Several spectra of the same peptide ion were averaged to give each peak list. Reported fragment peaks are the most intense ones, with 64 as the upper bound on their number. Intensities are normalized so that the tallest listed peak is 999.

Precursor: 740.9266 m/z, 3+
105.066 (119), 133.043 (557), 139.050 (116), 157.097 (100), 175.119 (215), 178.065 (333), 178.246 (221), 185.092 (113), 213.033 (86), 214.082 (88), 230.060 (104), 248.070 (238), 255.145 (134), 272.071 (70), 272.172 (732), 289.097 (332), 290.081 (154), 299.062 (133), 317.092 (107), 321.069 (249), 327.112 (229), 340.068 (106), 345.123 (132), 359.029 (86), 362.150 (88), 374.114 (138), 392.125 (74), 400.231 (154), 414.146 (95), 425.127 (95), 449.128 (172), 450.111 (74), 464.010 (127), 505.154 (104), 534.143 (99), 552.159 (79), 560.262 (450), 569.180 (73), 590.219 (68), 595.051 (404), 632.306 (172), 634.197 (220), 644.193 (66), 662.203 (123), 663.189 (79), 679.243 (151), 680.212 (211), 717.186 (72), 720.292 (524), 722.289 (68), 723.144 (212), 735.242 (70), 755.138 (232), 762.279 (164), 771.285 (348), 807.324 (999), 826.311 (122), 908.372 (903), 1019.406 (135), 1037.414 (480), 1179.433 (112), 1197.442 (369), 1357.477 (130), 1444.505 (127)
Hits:
1. GSSC(cam)C(cam)QPSC(cam)C(cam)ETSC(cam)C(cam)QPR (secure)
PTMs: carbamidomethylation on C4, carbamidomethylation on C5, carbamidomethylation on C9, carbamidomethylation on C10, carbamidomethylation on C14 and carbamidomethylation on C15; Molecular formula: C79H129N29O34S6; Intensity explained: 77%; Protein: Keratin-associated protein 1-5 (KRTAP1-5, Q9BYS1); Location: 21-38; Protein's organism: Homo sapiens
Peak labels:
175.119: y1 +R
272.172: y2 +P
400.231: y3 +Q
560.262: y4 +C(cam)
720.292: y5 +C(cam)
807.324: y6 +S
908.372: y7 +T
1037.414: y8 +E
1197.442: y9 +C(cam)
1357.477: y10 +C(cam)
679.243: y10^2+
1444.505: y11 +S
771.285: y12^2+ +P
392.125: b4
552.159: b5 +C(cam)
680.212: b6 +Q
255.145: y2-NH3
1019.406: y8-H2O
1179.433: y9-H2O
590.219: y9-H2O^2+
762.279: y12-H2O^2+
826.311: y13-H2O^2+
214.082: b3-H2O
374.114: b4-H2O
534.143: b5-H2O
662.203: b6-H2O
663.189: b6-NH3
157.097: int. PS-CO
185.092: int. PS
230.060: int. SC(cam)-H2O
248.070: int. SC(cam)
272.071: int. C(cam)E-H2O
289.097: int. C(cam)Q
290.081: int. C(cam)E
321.069: int. C(cam)C(cam)
327.112: int. PSC(cam)-H2O
345.123: int. PSC(cam)
449.128: int. C(cam)C(cam)Q
450.111: int. C(cam)C(cam)E
505.154: int. PSC(cam)C(cam)
634.197: int. PSC(cam)C(cam)E
735.242: int. PSC(cam)C(cam)ET
133.043: immonium C(cam)

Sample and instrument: The analysed material came from Homo sapiens. Frag. method: HCD.